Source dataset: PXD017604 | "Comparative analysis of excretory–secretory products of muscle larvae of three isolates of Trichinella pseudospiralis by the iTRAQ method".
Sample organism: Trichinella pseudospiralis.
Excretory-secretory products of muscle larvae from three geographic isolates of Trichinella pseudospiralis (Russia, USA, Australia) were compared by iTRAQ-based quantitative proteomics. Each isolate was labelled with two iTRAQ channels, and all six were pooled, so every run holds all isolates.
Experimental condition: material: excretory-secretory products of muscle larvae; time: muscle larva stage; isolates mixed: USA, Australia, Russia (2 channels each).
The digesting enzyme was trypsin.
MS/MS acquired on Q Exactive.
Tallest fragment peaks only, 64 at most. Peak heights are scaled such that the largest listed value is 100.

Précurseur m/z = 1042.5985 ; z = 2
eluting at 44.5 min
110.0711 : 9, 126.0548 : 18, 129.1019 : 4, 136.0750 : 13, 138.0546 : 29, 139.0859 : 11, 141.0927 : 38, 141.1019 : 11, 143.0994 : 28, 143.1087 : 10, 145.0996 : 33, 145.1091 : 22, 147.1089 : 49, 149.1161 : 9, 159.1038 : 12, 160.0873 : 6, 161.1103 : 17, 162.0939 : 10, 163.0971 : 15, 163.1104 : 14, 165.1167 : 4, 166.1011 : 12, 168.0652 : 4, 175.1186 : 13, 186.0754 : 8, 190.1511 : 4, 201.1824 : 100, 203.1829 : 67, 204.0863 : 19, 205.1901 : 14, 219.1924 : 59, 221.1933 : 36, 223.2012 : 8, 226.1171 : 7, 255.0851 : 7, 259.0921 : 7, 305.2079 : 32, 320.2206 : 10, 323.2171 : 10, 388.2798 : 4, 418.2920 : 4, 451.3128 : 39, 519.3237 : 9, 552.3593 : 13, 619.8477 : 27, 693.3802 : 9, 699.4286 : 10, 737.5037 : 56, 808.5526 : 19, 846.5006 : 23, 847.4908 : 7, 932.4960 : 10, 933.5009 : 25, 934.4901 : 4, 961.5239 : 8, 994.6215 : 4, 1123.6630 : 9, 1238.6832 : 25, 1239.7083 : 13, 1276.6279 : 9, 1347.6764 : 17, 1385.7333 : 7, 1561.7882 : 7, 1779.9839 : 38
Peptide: [+304.2054]-K[+304.2054]AWEDFFTK[+304.2054]
Posterior probability: 0.99
Elemental formula: C78[13C]21H150N21[15N]3O24
Monoisotopic mass: 2083.1870 Da
Explained intensity: 26%
Bonds covered: 8 of 8
Source protein: Myoglobin (GLBB, A0A0V1HP80)
Fragment assignments:
305.2079  intact tag
451.3128  y(1)
552.3593  y(2)
619.8477  b(5)^2+
693.3802  b(6)^2+
699.4286  y(3)
737.5037  b(1)
808.5526  b(2)
846.5006  y(4)
961.5239  y(5)
994.6215  b(3)
1123.6630  b(4)
1238.6832  b(5)
1276.6279  y(7)
1347.6764  y(8)
1385.7333  b(6)